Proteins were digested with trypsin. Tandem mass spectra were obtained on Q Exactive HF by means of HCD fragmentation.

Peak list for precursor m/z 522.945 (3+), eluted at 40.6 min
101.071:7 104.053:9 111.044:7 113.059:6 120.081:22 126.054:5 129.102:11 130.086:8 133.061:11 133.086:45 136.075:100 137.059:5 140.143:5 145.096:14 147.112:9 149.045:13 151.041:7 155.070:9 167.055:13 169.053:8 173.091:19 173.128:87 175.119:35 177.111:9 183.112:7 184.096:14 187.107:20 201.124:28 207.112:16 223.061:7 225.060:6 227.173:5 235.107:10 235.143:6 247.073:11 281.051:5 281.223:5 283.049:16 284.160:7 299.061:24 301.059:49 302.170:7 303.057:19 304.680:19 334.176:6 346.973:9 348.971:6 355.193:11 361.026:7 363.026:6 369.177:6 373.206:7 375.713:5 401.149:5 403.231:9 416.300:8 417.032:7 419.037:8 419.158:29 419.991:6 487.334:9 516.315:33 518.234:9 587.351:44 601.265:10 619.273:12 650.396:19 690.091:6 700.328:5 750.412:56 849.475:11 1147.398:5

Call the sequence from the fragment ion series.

In neutral form, the 3+ precursor at m/z 522.945 has a mass of 1565.813 Da.

y series | from C-terminus | start H2O + H+ (19.018):
y1 175.119: +156.101 = R
y 403.231: +228.112 = a gap consistent with D + L/I, or E + V, or M + P
y 516.315: +113.084 = L/I
y 587.351: +71.036 = A
y 750.412: +163.061 = Y
y 849.475: +99.063 = V
MH+ minus the last y ion: 717.35 = an unresolved gap

b ions read from the N-terminal end; the starting point is a proton (1.007):
b2 201.124: +200.117 = a gap consistent with L/I + S, or T + V
b3 302.170: +101.046 = T
b4 373.206: +71.036 = A
b6 619.273: +246.067 = a gap consistent with D + M

Across the two ladders, b 619.273 to the complement of y 849.475: 99.08 = V

Sequence with mass gaps: [200.117 Da]TA[246.067 Da]VVYAL[228.112 Da]R. Mass does not tell L from I, so L stands for either.

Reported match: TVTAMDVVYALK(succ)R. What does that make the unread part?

200.117 = TV (calculated 200.116)
246.067 = MD (calculated 246.067)
228.112 = K(succ) (calculated 228.111)
The peptide's calculated mass is 1565.812 Da.

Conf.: 0.99
Fragment annotation: 136.075 immonium Y, 173.128 a2, 750.412 y5, 587.351 y4, 175.119 y1, 516.315 y3, 419.158 internal TAMD, 201.124 b2, 173.091 internal TA, 207.112 internal YA-28, 145.096 internal TA-28, 619.273 b6, 247.073 internal MD, 849.475 y6, 355.193 b4-18, 601.265 b6-18, 235.107 internal YA, 403.231 y2, 104.053 immonium M, 373.206 b4, 183.112 b2-18, 302.170 b3, 284.160 b3-18, 334.176 internal VYA, 700.328 b7-18, 375.713 y5(2+)